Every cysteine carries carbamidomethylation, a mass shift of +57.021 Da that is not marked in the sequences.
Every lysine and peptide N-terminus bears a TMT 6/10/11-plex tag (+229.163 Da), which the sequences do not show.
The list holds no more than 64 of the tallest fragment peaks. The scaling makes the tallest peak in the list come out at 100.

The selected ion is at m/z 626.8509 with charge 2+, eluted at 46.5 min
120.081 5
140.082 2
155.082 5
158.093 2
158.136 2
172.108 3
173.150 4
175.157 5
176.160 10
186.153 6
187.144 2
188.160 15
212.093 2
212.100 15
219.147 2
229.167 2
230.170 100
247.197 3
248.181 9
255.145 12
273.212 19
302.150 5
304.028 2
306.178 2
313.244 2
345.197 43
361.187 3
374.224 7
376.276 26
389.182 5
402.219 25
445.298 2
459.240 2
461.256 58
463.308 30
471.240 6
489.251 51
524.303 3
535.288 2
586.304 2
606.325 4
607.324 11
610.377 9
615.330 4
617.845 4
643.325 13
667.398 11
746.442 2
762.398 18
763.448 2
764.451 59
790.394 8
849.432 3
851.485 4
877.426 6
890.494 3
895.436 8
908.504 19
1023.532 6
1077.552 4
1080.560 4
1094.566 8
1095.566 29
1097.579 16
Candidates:
1. DGSPGFSK, 99%
Mods: only the fixed ones | Calculated mass: 1251.6865 Da | Protein: Glycine N-methyltransferase (Gnmt, Q9QXF8) | Observed mass: 1251.687 Da | Residues whose order the peaks leave open: none
Assigned peaks:
ion	m/z
immonium F	120.081
internal PG	155.082
intact tag	230.170
internal PGF	302.150
b1	345.197
a2	374.224
y1	376.276
internal SPGF	389.182
b2	402.219
y2-18	445.298
a3	461.256
y2	463.308
b3-18	471.240
b3	489.251
b4	586.304
y3	610.377
a5	615.330
prec-18^2+	617.845
b5	643.325
y4	667.398
y5-18	746.442
a6	762.398
y5	764.451
b6	790.394
a7	849.432
y6	851.485
b7	877.426
y7-18	890.494
y7	908.504

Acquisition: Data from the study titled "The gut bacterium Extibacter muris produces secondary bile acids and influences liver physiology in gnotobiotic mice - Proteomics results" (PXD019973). organism=Mus musculus. Experimental condition: material: liver. Proteins were proteolysed with trypsin. Run on Q Exactive HF.